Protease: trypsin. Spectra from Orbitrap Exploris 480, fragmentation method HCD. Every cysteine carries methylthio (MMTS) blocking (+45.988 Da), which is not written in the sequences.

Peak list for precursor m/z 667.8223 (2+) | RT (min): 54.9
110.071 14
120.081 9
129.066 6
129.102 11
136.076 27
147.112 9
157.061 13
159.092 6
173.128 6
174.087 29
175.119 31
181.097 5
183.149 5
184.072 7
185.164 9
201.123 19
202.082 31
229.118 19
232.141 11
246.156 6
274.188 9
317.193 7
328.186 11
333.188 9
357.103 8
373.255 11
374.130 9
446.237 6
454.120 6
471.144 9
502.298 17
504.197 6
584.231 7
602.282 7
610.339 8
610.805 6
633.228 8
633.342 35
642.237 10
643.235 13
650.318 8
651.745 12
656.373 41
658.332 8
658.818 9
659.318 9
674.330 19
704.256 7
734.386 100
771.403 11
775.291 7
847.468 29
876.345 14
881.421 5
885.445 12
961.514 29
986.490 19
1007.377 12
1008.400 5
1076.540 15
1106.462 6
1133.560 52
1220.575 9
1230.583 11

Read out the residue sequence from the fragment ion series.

The neutral mass is 1333.630 Da for the 2+ precursor at m/z 667.8223.

y series (read from the C-terminus; start 19.018, water plus a proton):
y1 175.119: +156.101 = R
y2 274.188: +99.069 = V
y3 373.255: +99.067 = V
y4 502.298: +129.043 = E
y5 633.342: +131.044 = M
y6 734.386: +101.044 = T
y7 847.468: +113.082 = L/I
y8 961.514: +114.046 = N
y9 1076.540: +115.026 = D
y10 1133.560: +57.020 = G
Gap between the last y ion and the whole peptide (MH+): 201.08 = a gap that may be N + S (this step gives no order)

Stepping through the b ions from the N-terminus, beginning from a proton (1.007):
b2 202.082: +201.075 = a gap that may be N + S (this step gives no order)
b4 374.130: +172.048 = a gap that may be D + G (this step gives no order)

From these steps alone: <201.075>GDNLTMEVVR. Read L as L or I.

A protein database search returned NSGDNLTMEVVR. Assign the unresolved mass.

The gap of 201.075 is NS, calculated 201.075.
Whole peptide: calculated 1333.630 Da, measured 1333.630.

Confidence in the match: 99%
Ion assignments:
y6	734.386
y10	1133.560
y5	633.342
b2	202.082
y1	175.119
a2	174.087
y7	847.468
y8	961.514
internal-EV	229.118
internal-EV-CO	201.123
y4	502.298
y9	1076.540
y3	373.255
internal-EVV	328.186
b4	374.130
b5-NH3	471.144
prec-H2O^2+i	659.318
y2	274.188
prec-H2O^2	658.818
b4-NH3	357.103
b6-NH3	584.231
b2-H2O	184.072
y11-NH3^2	602.282
y11^2	610.805